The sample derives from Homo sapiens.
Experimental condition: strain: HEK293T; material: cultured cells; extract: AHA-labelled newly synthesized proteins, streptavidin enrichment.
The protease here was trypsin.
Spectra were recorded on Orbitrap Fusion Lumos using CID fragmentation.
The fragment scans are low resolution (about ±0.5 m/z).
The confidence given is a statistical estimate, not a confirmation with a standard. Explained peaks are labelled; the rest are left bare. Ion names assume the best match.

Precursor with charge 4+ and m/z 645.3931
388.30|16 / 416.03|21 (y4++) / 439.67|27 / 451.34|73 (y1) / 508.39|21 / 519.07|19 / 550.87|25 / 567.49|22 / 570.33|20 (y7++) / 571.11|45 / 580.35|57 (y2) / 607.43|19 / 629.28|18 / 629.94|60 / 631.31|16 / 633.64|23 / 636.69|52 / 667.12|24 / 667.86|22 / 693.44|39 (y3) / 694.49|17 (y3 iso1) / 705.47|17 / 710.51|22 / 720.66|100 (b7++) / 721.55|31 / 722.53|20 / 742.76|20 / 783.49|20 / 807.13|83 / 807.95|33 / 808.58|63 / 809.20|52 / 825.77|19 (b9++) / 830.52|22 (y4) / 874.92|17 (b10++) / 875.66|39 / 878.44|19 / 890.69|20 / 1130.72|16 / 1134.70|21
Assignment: (+304.21)-NFAEQLK(+304.21)PLVHLEK(+304.21) [highly likely]
Chemical formula: C101[13C]21H199N23[15N]6O30
Precursor error: -1.2 ppm
Share of listed intensity explained: 30%
Backbone bonds with an ion: 6 of 13
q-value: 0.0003
Organism: Homo sapiens
Observed mass: 2577.543 Da
Stretches of unproven order: N1-K7, P8-L9